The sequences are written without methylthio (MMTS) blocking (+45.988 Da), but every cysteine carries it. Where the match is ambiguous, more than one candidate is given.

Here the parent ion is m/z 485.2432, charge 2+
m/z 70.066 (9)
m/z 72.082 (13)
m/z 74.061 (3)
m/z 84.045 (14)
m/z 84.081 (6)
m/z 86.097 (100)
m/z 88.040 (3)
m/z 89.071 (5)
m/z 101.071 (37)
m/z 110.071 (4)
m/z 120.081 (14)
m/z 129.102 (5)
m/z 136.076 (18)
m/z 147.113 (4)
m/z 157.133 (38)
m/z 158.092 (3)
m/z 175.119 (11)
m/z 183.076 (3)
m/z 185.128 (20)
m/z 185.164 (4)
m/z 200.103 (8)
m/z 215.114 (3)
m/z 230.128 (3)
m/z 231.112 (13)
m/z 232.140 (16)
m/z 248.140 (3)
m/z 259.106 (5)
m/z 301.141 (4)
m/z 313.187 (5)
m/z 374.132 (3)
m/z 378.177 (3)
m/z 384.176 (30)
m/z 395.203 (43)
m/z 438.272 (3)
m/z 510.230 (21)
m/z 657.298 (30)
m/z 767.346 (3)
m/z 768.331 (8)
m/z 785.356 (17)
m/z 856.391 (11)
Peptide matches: {"LAQFDYGR": 0.99}
Mods: none | Monoisotopic mass: 968.4716 Da | Precursor error: +0.3 ppm | Intensity explained: 84% | Bonds covered: 7 of 7 | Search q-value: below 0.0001 | Precursor neutral mass: 968.472 Da | Residues whose order the peaks leave open: none
Explained peaks:
84.045,imm(Q-NH3)
86.097,imm(L/I)
88.040,imm(D)
101.071,imm(Q)
120.081,imm(F)
136.076,imm(Y)
157.133,a2
158.092,y1-NH3
175.119,y1
185.128,b2
200.103,internal AQ
215.114,y2-NH3
232.140,y2
313.187,b3
378.177,y3-NH3
384.176,y6-H2O++
395.203,y3
510.230,y4
657.298,y5
767.346,y6-H2O
768.331,y6-NH3
785.356,y6
856.391,y7

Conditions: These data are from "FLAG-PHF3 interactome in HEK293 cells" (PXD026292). Organism(s): Homo sapiens. Experimental condition: strain: HEK293T; material: cells (anti-FLAG immunoprecipitate); time: 48 h after transfection; extract: glycine eluate, trypsin digest. The proteins had been digested by trypsin. Acquisition: HCD on Q Exactive.